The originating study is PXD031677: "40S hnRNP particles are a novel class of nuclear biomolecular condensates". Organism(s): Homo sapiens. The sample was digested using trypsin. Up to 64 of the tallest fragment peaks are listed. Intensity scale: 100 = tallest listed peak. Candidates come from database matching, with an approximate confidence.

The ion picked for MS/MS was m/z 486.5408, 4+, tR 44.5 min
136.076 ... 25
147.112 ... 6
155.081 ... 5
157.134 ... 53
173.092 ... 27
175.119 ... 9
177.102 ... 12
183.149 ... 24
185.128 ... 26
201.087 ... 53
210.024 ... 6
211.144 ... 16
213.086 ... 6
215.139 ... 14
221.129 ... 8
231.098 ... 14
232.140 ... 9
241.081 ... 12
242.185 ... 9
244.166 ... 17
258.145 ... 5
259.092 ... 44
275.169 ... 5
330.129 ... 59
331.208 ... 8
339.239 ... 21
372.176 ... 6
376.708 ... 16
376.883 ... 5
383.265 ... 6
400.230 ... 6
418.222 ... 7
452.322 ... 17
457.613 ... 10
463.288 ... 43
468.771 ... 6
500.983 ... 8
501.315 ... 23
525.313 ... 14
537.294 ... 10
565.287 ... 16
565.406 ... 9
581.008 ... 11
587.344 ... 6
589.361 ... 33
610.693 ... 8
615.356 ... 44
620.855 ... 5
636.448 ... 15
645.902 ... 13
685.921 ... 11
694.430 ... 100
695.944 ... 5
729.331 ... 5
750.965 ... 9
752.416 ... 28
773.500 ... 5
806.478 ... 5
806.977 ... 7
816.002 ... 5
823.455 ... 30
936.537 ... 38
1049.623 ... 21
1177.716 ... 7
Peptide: LAEEIPLKILAHNGLVGR [0.99]
PTMs: none
Molecular formula: C88H151N25O24
Theoretical neutral mass: 1942.1364 Da
Cleavages seen: 15 of 17
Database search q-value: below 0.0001
Protein: Insulin-like growth factor 2 mRNA-binding protein 2 (IGF2BP2, Q9Y6M1)
Precursor neutral mass: 1942.134 Da
Assignments:
175.119: y1 +R
232.140: y2 +G
331.208: y3 +V
501.315: y5 +GL
615.356: y6 +N
752.416: y7 +H
376.708: y7^2
823.455: y8 +A
936.537: y9 +L
468.771: y9^2
1049.623: y10 +I
525.313: y10^2
1177.716: y11 +K
589.361: y11^2
645.902: y12^2 +L
694.430: y13^2 +P
463.288: y13^3
750.965: y14^2 +I
500.983: y14^3
610.693: y17^3 +AEE
185.128: b2 +LA
806.977: b15^2
685.921: y13-NH3^2
157.134: a2
173.092: internal AE-CO
183.149: internal IP-CO
201.087: internal AE
211.144: internal IP
231.098: internal EE-CO
241.081: internal EE-H2O
242.185: internal LK
259.092: internal EE
330.129: internal AEE
339.239: internal PLK
372.176: internal EEI
452.322: internal IPLK
565.406: internal PLKIL
636.448: internal PLKILA